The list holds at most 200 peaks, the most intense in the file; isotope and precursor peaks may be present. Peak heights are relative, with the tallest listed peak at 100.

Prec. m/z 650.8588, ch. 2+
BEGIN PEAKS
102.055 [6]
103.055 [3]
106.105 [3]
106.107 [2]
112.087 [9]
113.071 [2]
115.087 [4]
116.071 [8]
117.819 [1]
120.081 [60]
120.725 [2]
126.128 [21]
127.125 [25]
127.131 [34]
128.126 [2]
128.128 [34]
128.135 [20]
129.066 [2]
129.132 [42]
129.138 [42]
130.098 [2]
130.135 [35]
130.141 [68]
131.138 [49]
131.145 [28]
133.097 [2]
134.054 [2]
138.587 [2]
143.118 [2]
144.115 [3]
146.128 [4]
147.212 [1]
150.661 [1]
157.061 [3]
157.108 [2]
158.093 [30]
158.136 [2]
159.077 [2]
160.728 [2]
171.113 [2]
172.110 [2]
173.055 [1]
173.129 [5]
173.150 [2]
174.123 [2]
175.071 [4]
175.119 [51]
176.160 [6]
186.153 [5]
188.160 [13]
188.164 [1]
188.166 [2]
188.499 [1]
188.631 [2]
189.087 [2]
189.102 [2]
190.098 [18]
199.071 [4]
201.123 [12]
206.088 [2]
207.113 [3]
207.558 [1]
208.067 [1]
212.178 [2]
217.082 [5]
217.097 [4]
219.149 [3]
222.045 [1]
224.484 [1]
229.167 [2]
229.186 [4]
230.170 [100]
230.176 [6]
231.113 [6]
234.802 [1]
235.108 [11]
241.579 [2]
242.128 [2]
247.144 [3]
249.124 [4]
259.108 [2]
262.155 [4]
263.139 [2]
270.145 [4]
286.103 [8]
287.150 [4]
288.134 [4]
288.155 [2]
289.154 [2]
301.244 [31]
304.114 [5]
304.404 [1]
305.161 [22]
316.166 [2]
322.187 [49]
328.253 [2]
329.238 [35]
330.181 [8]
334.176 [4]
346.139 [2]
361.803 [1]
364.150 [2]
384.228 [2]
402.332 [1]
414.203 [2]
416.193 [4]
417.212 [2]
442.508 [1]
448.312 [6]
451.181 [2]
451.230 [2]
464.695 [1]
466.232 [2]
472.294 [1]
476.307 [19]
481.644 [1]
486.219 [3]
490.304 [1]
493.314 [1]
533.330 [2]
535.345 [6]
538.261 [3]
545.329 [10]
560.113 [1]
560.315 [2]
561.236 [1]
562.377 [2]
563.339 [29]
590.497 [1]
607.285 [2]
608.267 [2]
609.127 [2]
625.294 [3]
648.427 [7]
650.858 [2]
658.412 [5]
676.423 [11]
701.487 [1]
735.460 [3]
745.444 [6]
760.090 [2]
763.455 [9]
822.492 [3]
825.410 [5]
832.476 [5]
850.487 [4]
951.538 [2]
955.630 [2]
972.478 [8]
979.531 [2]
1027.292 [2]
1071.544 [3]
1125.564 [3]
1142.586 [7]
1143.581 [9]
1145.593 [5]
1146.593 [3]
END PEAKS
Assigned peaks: 102.055: imm(E), 112.087: imm(R-NH3), 120.081: imm(F), 126.128: reporter, 127.125: reporter, 127.131: reporter, 128.126: reporter, 128.128: reporter, 128.135: reporter, 129.132: reporter, 129.138: reporter, 130.135: reporter, 130.141: reporter, 131.138: reporter, 131.145: reporter, 157.061: internal SS-H2O, 157.108: y1-H2O+, 158.093: y1-NH3+, 173.129: internal SL-CO, 175.071: internal SS, 175.119: y1+, 189.087: internal SE-CO, 199.071: internal SE-H2O, 201.123: internal SL, 207.113: internal FS-CO, 217.082: internal SE, 217.097: internal FS-H2O, 230.170: tag ion, 235.108: internal FS, 270.145: internal SLS-H2O, 286.103: internal SSE-H2O, 288.155: internal SLS, 301.244: a1+, 304.114: internal SSE, 305.161: y2-NH3+, 322.187: y2+, 329.238: b1+, 346.139: internal SEF-H2O, 364.150: internal SEF, 448.312: a2+, 451.181: internal SSEF, 451.230: y3+, 476.307: b2+, 535.345: a3+, 538.261: y4+, 545.329: b3-H2O+, 563.339: b3+, 607.285: y5-H2O+, 608.267: y5-NH3+, 625.294: y5+, 648.427: a4+, 650.858: precursor++, 658.412: b4-H2O+, 676.423: b4+, 735.460: a5+, 745.444: b5-H2O+, 763.455: b5+, 822.492: a6+, 825.410: y7+, 832.476: b6-H2O+, 850.487: b6+, 951.538: a7+, 972.478: y8+, 979.531: b7+
Assignment: [+229.1629]-VFSLSSEFR
Est. probability: 99%
Other contenders: none close
Formula: C57[13C]4H94N13[15N]O17 | Precursor mass error: +0.3 ppm | Share of listed intensity explained: 80% | Bonds covered: 8 of 8 | Protein's organism: Drosophila melanogaster | Measured neutral mass: 1299.703 Da | Residues the ladder does not order: none

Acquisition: The sample under study is from Drosophila melanogaster. Recorded for this sample: material: whole embryos; time: 3-5 h after egg laying (post-MZT); extract: iPOND streptavidin pull-down of EdU-labelled nascent chromatin; multiplexed conditions: EdU pulse and thymidine chase replicates. Proteins were cut into peptides with trypsin. Fragmented using HCD.